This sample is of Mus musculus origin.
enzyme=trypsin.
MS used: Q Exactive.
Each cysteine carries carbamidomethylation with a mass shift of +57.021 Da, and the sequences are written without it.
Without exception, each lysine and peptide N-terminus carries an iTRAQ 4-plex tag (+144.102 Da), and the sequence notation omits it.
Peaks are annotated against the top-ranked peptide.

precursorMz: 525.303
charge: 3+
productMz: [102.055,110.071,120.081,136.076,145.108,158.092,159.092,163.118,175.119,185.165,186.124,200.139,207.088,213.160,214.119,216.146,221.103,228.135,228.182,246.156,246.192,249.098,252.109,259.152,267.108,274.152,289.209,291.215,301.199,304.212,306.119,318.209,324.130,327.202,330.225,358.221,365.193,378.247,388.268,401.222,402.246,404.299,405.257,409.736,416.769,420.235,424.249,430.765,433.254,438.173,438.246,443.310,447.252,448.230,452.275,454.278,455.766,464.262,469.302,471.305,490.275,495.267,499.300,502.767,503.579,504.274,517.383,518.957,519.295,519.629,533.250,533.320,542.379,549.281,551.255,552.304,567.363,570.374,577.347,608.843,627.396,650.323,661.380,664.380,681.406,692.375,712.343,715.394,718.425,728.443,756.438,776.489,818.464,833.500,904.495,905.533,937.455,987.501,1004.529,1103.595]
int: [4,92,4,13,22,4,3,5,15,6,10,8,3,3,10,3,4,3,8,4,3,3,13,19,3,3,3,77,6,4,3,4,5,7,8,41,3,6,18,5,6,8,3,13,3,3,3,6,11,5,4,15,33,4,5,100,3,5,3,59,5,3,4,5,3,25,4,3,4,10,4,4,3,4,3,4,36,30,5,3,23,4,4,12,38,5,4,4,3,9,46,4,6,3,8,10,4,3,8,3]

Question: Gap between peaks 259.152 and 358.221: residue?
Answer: Here the gap is 99.069, a match for valine (V) with its residue mass of 99.068.

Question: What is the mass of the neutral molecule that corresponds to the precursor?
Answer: Neutral mass = 3 × (m/z − 1.00728) = 1572.887 Da.

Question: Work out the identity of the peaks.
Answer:
- y1, 291.22
- y2, 454.28
- y3, 567.36
- y4, 681.41
- y5, 818.46
- y5^2, 409.74
- y7, 1004.53
- y7^2, 502.77
- y8, 1103.60
- y8^2, 552.30
- y9^2, 608.84
- b1, 259.15
- b2, 358.22
- b3, 471.31
- b4, 570.37
- b5, 627.40
- b6, 756.44
- b7^2, 447.25
- b8^2, 504.27
- y4-NH3, 664.38
- y5-NH3^2, 401.22
- y7-NH3, 987.50
- b7-H2O^2, 438.25
- b8-H2O^2, 495.27
- a2, 330.23
- a3, 443.31
- a4, 542.38
- a6, 728.44
- p-H2O^3, 519.30
- p-NH3^3, 519.63
- internal-VL-CO, 185.17
- internal-NI-CO, 200.14
- internal-VL, 213.16
- internal-NI, 228.14
- internal-EH-H2O, 249.10
- internal-HN, 252.11
- internal-EH, 267.11
- internal-GEH-H2O, 306.12
- internal-GEH, 324.13
- internal-HNI, 365.19
- internal-GEHN, 438.17
- Imm-E, 102.06
- Imm-H, 110.07
- Imm-Y, 136.08
- tag ion, 145.11

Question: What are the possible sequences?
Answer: NVLVGEHNIYK (secure)

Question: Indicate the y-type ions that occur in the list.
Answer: y1, y2, y3, y4, y5, y7, y8 and y9.